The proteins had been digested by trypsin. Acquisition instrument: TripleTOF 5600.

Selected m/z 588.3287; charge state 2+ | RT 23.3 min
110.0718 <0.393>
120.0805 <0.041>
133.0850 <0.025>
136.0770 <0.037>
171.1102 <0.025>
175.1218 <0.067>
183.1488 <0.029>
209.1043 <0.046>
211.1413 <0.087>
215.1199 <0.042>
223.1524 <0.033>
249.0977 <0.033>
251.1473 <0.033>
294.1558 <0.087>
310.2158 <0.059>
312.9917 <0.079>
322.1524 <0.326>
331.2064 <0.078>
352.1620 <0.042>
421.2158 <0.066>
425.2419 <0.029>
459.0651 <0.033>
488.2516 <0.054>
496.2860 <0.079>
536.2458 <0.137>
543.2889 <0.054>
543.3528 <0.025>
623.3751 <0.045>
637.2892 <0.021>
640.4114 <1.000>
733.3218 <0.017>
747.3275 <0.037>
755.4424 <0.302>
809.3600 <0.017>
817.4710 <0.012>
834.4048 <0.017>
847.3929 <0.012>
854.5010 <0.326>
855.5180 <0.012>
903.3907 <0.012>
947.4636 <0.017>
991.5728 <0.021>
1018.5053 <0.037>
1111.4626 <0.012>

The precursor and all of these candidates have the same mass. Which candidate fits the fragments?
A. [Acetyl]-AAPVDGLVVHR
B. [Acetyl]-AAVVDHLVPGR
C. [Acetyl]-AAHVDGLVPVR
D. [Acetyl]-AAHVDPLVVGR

The answer is D.

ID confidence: confident
Annotation: 175.1218: y1, 331.2064: y3, 543.3528: y5, 640.4114: y6, 755.4424: y7, 854.5010: y8, 991.5728: y9, 496.2860: y9^2, 322.1524: b3, 421.2158: b4, 536.2458: b5, 623.3751: y6-NH3, 294.1558: a3, 183.1488: int(PL-CO), 209.1043: int(AH), 211.1413: int(PL), 352.1620: int(HVD), 110.0718: immonium H